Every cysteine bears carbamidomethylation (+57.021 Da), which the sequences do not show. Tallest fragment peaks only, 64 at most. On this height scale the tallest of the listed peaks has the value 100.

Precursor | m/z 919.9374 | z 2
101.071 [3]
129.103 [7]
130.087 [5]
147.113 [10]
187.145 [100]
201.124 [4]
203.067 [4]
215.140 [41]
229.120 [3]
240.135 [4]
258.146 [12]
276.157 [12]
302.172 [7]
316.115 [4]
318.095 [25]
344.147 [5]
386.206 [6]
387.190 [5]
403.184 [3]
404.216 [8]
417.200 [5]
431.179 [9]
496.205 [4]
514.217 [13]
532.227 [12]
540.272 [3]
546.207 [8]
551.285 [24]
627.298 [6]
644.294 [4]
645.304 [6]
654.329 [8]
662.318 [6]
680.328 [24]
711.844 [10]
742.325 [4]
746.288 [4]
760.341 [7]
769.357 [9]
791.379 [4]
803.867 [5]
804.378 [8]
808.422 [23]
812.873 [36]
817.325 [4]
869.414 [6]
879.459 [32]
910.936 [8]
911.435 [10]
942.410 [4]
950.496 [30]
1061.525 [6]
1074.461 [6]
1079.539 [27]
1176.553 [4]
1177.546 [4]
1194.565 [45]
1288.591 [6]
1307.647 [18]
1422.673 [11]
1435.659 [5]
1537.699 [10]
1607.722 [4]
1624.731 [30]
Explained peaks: 187.15 a2; 1194.57 y10; 215.14 b2; 812.87 y14++; 879.46 y7; 1624.73 y14; 950.50 y8; 1079.54 y9; 318.10 int. SDD; 680.33 y5; 551.29 y4; 808.42 y6; 1307.65 y11; 514.22 b5-H2O; 532.23 b5; 258.15 y2-H2O; 276.16 y2; 1422.67 y12; 711.84 y12++; 147.11 y1; 911.44 prec-NH3++; 1537.70 y13; 769.36 y13++; 431.18 int. LSDD; 654.33 y11++; 910.94 prec-H2O++; 404.22 y3; 302.17 b3; 760.34 b7; 129.10 y1-H2O; 869.41 y15++; 627.30 b6-H2O; 662.32 y5-H2O; 1061.53 y9-H2O; 1288.59 b12; 645.30 b6; 386.21 y3-H2O; 387.19 y3-NH3; 417.20 b4; 1435.66 b13; 344.15 int. DDL; 803.87 y14-H2O++; 130.09 y1-NH3; 1177.55 y10-NH3; 1607.72 y14-NH3; 203.07 int. SD; 316.12 int. DEA; 942.41 b9-H2O; 1176.55 y10-H2O; 201.12 int. LS; 742.33 b7-H2O; 229.12 int. DL; 101.07 imm(Q); 540.27 y9++
Ranked matches:
1) TLSDDLDEAAKEFQEK (prob. 99%)
Molecular formula: C78H123N19O32
Theoretical neutral mass: 1837.8582 Da
Error: +1.1 ppm
Matched intensity: 94%
Bond coverage: 15 of 15
Precursor neutral mass: 1837.860 Da
Order taken from the database: none

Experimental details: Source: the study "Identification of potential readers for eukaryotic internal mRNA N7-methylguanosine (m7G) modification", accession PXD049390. Sample source (organism): Homo sapiens. Conditions of this sample: strain: HepG2; material: cell lysate; extract: biotinylated RNA probe streptavidin pull-down; fraction: gel band 03. Proteins were cut into peptides with trypsin. Tandem mass spectra were obtained on Orbitrap Fusion Lumos.